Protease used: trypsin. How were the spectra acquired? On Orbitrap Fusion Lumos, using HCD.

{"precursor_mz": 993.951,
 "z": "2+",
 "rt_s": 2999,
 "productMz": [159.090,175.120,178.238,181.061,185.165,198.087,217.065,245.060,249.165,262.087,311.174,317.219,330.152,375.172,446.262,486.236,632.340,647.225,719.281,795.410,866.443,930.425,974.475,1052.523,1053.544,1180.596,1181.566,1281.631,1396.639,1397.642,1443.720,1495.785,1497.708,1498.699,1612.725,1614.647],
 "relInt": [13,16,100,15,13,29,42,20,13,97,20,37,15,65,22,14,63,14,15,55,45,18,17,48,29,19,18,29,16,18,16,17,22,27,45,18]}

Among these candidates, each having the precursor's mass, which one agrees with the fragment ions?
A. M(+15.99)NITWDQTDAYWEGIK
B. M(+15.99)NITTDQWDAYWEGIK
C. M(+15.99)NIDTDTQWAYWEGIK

Candidate C, M(+15.99)NIDTDTQWAYWEGIK.

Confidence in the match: secure
Fragment ions:
* 317.219 = y3
* 446.262 = y4
* 632.340 = y5
* 795.410 = y6
* 866.443 = y7
* 1052.523 = y8
* 1180.596 = y9
* 1281.631 = y10
* 1396.639 = y11
* 1497.708 = y12
* 1612.725 = y13
* 262.087 = b2
* 375.172 = b3
* 198.087 = b2-CH4SO
* 245.060 = b2-NH3
* 311.174 = b3-CH4SO
* 486.236 = int. WEGI
* 159.090 = imm. W
* 1397.642 = y11 isotope
* 1498.699 = y12 isotope